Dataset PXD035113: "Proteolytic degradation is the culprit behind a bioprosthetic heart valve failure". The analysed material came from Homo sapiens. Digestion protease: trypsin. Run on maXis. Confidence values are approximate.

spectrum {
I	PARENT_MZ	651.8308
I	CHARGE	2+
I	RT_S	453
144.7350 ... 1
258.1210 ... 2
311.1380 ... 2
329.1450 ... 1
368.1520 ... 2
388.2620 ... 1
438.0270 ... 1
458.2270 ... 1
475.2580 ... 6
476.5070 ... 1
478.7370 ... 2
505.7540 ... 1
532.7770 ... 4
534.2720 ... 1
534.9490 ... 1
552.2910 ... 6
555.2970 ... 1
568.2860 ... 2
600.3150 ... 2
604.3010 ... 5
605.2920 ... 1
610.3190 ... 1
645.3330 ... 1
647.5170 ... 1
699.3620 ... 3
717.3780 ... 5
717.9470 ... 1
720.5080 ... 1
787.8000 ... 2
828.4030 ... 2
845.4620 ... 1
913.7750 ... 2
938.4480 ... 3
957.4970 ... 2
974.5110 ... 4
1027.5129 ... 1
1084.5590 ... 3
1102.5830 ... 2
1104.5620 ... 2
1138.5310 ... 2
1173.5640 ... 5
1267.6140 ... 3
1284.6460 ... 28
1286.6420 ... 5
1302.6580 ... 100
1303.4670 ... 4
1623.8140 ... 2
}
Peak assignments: y4+ = 475.2580, y5+ +E = 604.3010, y6+ +L = 717.3780, y7+ +K = 845.4620, y8+ +E = 974.5110, y9+ +Q = 1102.5830, b3+ +EAQ = 329.1450, b6+ +EKL = 699.3620, b7+ +E = 828.4030, b8++ +Q = 478.7370, b9+ +A = 1027.5129, y4-NH3+ = 458.2270, y8-NH3+ = 957.4970, y9-H2O+ = 1084.5590, b3-H2O+ = 311.1380, b8-H2O+ = 938.4480, b10-H2O+ = 1138.5310, prec+ = 1302.6580
Potential peptides:
1. EAQEKLEQAEK (99%)
Elemental formula: C54H91N15O22; Calculated mass: 1301.6463 Da; Matched intensity: 63%; Cleavages seen: 8 of 10; Species: Homo sapiens